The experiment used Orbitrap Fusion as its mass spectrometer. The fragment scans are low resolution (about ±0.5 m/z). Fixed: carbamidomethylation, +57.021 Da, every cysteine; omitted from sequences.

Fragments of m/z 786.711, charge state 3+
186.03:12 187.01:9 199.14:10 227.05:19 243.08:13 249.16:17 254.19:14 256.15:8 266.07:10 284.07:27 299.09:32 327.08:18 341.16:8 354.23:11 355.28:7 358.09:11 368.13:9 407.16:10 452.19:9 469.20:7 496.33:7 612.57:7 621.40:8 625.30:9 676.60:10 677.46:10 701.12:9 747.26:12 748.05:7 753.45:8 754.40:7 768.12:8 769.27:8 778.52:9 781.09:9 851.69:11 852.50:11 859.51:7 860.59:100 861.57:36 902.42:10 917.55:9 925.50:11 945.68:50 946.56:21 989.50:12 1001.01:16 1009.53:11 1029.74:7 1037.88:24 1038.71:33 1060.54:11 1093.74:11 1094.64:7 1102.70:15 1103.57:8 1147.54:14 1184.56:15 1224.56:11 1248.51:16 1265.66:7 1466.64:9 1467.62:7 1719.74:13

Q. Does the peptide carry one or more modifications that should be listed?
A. Yes, list a heavy SILAC label on R13 and a heavy SILAC label on K21.

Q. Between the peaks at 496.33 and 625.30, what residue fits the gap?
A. The two peaks differ by 128.97; this matches glutamate (E), residue mass 129.04.

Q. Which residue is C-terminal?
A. It is lysine (K).

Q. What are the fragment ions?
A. y2 +VK(+8.01) at 254.19, y3 +N at 368.13, y4 +Q at 496.33, y5 +E at 625.30, y10 at 1265.66, y12 2+ +VE at 747.26, y14 +PE at 1719.74, y14 2+ at 860.59, y16 2+ +GL at 945.68, y17 2+ +Q at 1009.53, y18 2+ +G at 1037.88, b3 +GPE at 284.07, b4 +G at 341.16, b5 +Q at 469.20, y9-NH3 at 1147.54, y10-NH3 at 1248.51, b3-H2O at 266.07, b5-NH3 at 452.19, b7-H2O at 621.40, a3 at 256.15, y19 2+ or b20 2+ at 1102.70, precursor-H2O 3+ at 781.09

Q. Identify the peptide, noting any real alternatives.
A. GPEGQGLPEVETR(+10.01)EDEEQNVK(+8.01) (prob. 99%)

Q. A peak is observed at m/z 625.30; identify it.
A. For m/z 625.30, the assignment is y5: the last 5 residues (EQNVK), charge 1+.